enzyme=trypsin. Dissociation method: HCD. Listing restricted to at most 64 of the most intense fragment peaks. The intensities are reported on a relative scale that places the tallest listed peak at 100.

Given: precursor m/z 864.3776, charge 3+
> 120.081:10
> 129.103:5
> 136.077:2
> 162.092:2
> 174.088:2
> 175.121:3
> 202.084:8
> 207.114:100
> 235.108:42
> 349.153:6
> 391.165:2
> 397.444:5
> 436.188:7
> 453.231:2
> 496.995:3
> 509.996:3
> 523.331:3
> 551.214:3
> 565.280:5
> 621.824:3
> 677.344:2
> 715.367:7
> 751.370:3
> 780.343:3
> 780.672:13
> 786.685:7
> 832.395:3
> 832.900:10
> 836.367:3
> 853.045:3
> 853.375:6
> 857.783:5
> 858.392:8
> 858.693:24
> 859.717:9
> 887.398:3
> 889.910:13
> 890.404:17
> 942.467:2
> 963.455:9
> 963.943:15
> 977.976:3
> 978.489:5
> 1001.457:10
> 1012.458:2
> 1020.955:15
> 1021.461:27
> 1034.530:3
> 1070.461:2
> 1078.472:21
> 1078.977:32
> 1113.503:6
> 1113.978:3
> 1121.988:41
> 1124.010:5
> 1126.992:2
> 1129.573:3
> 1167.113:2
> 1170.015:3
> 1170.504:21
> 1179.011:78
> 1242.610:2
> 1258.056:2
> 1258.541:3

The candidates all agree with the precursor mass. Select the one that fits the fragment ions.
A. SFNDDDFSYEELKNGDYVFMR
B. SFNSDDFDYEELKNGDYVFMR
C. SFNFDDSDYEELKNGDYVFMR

Option: B; peptide: SFNSDDFDYEELKNGDYVFMR. b and y ions with a match: 13 for A, 18 for B and 14 for C.

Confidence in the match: 99%
Ion assignments: F immonium 120.08, Y immonium 136.08, internal NS-CO 174.09, y1 175.12, internal NS 202.08, a2 207.11, b2 235.11, b3 349.15, b4 436.19, y3 453.23, b5 551.21, y9²⁺ 565.28, y10²⁺ 621.82, y11-H2O²⁺ 677.34, y5 715.37, y13²⁺ 832.40, precursor-NH3³⁺ 858.69, y7 887.40, y14²⁺ 889.91, y14²⁺ M+1 890.40, y15²⁺ 963.46, y8 1001.46, y16-NH3²⁺ 1012.46, y16²⁺ 1020.96, y16²⁺ M+1 1021.46, y17²⁺ 1078.47, y17²⁺ M+1 1078.98, y18²⁺ 1121.99, y19-H2O²⁺ 1170.02, y19-NH3²⁺ 1170.50, y19²⁺ 1179.01